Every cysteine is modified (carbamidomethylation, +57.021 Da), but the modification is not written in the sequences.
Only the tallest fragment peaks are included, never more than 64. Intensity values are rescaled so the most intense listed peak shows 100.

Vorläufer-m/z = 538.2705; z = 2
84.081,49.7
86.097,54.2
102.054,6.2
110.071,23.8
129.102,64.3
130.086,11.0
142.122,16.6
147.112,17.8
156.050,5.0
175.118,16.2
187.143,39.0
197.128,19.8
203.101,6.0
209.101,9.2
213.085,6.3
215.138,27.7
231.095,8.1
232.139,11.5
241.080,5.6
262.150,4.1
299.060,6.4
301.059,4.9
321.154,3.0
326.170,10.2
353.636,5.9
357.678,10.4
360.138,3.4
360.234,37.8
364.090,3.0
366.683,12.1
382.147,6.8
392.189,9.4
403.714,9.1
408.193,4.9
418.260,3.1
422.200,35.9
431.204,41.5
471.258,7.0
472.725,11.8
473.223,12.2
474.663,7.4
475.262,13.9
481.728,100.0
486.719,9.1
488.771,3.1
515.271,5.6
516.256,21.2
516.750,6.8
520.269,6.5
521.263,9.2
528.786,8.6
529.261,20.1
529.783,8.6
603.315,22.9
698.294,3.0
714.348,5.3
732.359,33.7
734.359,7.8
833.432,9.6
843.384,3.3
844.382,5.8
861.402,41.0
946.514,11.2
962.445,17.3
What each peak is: y8++ = 481.728, imm. L/I = 86.097, imm. K-NH3 = 84.081, y7++ = 431.204, y7+ = 861.402, a2+ = 187.143, y3+ = 360.234, y7-H2O++ = 422.200, y6+ = 732.359, b2+ = 215.138, y5+ = 603.315, precursor-H2O++ = 529.261, b2-H2O+ = 197.128, y8+ = 962.445, y1+ = 175.118, y4+ = 475.262, b4+ = 473.223, y6++ = 366.683, y8-H2O++ = 472.725, y2+ = 232.139, y6-H2O++ = 357.678, b3-H2O+ = 326.170, TE internal = 231.095, TE-H2O internal = 213.085, imm. E = 102.054, TE-CO internal = 203.101, y7-NH3+ = 844.382, y6-H2O+ = 714.348, TEE internal = 360.138, y7-H2O+ = 843.384, b6-H2O+ = 698.294
Rank 1: ITEEQDKGR
Probability: 0.99
PTMs: none; Molecular formula: C43H74N14O18; Share of listed intensity explained: 67%; Organism: Homo sapiens; Residues whose order the peaks leave open: none

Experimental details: Species of origin: Homo sapiens. Fragmentation was carried out by HCD.